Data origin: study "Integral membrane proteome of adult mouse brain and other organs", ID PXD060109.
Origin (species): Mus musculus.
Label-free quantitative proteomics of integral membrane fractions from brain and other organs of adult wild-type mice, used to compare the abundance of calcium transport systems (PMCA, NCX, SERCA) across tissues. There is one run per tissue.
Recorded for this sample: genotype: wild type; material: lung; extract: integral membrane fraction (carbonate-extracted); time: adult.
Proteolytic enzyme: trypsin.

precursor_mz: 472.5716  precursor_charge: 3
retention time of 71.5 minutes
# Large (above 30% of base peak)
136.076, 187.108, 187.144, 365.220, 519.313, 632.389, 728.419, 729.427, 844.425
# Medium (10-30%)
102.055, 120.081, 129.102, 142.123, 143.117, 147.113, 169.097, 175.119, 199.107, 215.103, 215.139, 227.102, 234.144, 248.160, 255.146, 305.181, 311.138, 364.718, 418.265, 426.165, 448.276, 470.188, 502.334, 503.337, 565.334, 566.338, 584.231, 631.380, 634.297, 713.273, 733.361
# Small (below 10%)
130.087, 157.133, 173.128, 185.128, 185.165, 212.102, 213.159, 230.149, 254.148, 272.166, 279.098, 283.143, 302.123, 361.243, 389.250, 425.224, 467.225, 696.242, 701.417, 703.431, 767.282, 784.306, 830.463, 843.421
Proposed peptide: NPEENEAIASITK
Confidence: 99%
Molecular formula: C59H98N16O24; Theoretical neutral mass: 1414.6940 Da; Mass error: -0.7 ppm; Measured neutral mass: 1414.693 Da
Peaks accounted for: 147.113 y1, 248.160 y2, 361.243 y3, 448.276 y4, 519.313 y5, 632.389 y6, 703.431 y7, 212.102 b2, 470.188 b4, 584.231 b5, 713.273 b6, 784.306 b7, 129.102 y1-H2O, 130.087 y1-NH3, 230.149 y2-H2O, 696.242 b6-NH3, 767.282 b7-NH3, 102.055 imm. E
Probable co-eluting peptide: VDYFIASK, 2+, precursor 471.75. Ions: 215.103 b2, 234.144 y2, 305.181 y3, 418.265 y4, 565.334 y5, 843.421 y7